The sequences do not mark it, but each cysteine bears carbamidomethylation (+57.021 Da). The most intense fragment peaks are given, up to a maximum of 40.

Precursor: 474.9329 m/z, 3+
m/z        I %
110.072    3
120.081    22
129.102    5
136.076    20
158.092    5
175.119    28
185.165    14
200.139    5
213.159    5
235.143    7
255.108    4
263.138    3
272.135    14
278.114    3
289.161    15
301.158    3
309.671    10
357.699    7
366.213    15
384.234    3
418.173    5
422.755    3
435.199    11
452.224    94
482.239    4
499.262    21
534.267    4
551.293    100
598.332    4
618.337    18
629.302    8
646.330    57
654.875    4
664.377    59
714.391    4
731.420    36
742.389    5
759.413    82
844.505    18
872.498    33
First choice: NLRDFLLVYNR
Estimated confidence: confident
Alternatives: n/a
Modifications: none | Elemental formula: C65H103N19O17 | Mass error: -0.7 ppm | Bonds covered: 10 of 10 | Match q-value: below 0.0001 | Measured neutral mass: 1421.777 Da | Residues the ladder does not order: none
Fragment matches: 175.119 y1, 289.161 y2, 452.224 y3, 551.293 y4, 664.377 y5, 598.332 y9++, 654.875 y10++, 384.234 b3, 499.262 b4, 646.330 b5, 759.413 b6, 872.498 b7, 158.092 y1-NH3, 272.135 y2-NH3, 435.199 y3-NH3, 534.267 y4-NH3, 482.239 b4-NH3, 629.302 b5-NH3, 742.389 b6-NH3, 200.139 a2, 618.337 a5, 731.420 a6, 844.505 a7, 185.165 int(LV-CO), 213.159 int(LV), 235.143 int(VY-CO), 263.138 int(VY), 278.114 int(YN), 120.081 Imm-F, 136.076 Imm-Y

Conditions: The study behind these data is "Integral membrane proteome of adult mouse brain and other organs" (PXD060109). This one is from Mus musculus. The sample: genotype: wild type; material: forebrain; extract: integral membrane fraction (carbonate-extracted); time: adult. Digestion enzyme: trypsin.